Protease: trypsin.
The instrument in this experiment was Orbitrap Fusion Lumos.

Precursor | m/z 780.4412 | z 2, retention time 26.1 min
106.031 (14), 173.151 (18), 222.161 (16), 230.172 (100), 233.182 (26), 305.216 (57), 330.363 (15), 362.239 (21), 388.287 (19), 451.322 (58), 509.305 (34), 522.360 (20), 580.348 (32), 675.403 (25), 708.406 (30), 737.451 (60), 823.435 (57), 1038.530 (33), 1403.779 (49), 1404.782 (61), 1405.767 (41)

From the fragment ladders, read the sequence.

Precursor: m/z 780.4412; charge: 2+; neutral mass: 1558.868 Da.

From the C-terminus, the y series, with water plus one proton (19.018) as its origin:
y1 451.322: +432.304 = K(+304.21)
y2 522.360: +71.038 = A
y4 737.451: +215.091 = a gap that fits N + T, or Q + S (order open)
What remains between the final y ion and the whole peptide (MH+)? 822.42 = unidentified residues

b series, read from the N-terminus, beginning at a proton (1.007):
b1 362.239: +361.232 = G with the terminal +304.21
b2 509.305: +147.066 = F
b3 580.348: +71.043 = A
b4 708.406: +128.058 = Q
b5 823.435: +115.029 = D
b7 1038.530: +215.095 = a gap that fits N + T, or Q + S (order open)
Subtracting water and the last b ion from MH+: 503.33 = a gap that fits A + K(+304.21) (order open)

Result: [TMTpro]-GFAQD<215.095>AK[TMTpro], incomplete where a mass is shown.

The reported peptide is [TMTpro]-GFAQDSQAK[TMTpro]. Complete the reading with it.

SQ accounts for the 215.095 gap (calc. 215.091).
Peptide mass: 1558.860 Da (calculated).

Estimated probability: 0.99
Ion assignments: 305.216 is intact tag, 362.239 is b1, 451.322 is y1, 509.305 is b2, 522.360 is y2, 580.348 is b3, 708.406 is b4, 737.451 is y4, 823.435 is b5, 1038.530 is b7